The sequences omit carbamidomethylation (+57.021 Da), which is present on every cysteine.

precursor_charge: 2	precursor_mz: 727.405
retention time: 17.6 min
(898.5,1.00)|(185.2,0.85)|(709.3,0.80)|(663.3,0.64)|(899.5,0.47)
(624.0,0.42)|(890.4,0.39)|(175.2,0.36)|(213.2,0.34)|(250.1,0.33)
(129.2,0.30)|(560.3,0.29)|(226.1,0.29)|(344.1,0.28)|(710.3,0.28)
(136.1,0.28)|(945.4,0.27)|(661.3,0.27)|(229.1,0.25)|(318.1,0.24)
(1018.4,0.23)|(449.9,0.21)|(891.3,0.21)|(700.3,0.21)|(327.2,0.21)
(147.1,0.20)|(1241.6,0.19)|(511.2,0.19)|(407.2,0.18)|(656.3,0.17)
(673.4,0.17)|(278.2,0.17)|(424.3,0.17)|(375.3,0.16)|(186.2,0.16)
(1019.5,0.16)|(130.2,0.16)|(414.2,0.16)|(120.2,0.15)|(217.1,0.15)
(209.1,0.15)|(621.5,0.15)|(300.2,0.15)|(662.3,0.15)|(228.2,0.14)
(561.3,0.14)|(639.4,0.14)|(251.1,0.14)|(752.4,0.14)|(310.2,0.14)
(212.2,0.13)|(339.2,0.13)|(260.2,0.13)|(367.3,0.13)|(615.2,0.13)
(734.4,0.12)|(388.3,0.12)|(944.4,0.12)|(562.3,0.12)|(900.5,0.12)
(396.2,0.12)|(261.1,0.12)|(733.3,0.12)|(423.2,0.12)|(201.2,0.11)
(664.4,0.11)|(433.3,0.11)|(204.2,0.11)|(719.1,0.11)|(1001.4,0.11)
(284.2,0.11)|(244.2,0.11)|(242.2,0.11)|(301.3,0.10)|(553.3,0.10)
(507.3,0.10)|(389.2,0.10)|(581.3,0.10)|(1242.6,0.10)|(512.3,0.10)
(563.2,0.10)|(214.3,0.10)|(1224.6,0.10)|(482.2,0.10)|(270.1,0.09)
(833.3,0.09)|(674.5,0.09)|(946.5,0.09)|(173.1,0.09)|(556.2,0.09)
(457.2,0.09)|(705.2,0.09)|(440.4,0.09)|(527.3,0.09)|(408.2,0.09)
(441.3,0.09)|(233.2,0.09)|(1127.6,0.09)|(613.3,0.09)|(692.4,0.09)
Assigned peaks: {"129.2": "y1-18", "147.1": "y1", "185.2": "a2", "213.2": "b2", "242.2": "y2-18", "260.2": "y2", "310.2": "b3-17", "327.2": "b3", "388.3": "y3", "423.2": "b4-18", "424.3": "b4-17", "449.9": "y8^2+", "556.2": "b5", "560.3": "y5", "561.3": "y5 M+1", "621.5": "y11^2+", "673.4": "y6", "674.5": "y6 M+1", "898.5": "y8", "899.5": "y8 M+1", "1127.6": "y10", "1241.6": "y11", "1242.6": "y11 M+1"}
Assignment: VINNDPQIGDKLK (confidence 99%)
Modified residues: none
Molecular formula: C63H108N18O21
Calculated monoisotopic mass: 1452.7936 Da
Bond coverage: 8 of 12
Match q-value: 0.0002
Source protein: Glycogen phosphorylase (glgP, P0AC86)
Order not fixed by the main ion series: V1-I2, N4-D5, P6-Q7, G9-D10

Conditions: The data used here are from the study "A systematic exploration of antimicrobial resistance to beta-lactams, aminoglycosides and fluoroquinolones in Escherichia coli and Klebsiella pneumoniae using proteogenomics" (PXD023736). Derived from Escherichia coli. The sample: material: cell pellet; medium: Mueller-Hinton II broth; time: overnight culture. The protein sample was treated with trypsin for digestion. Mass spectrometer: Orbitrap Fusion Lumos. Fragmentation method: HCD. Low-resolution MS/MS; allow 0.5 m/z on fragment masses.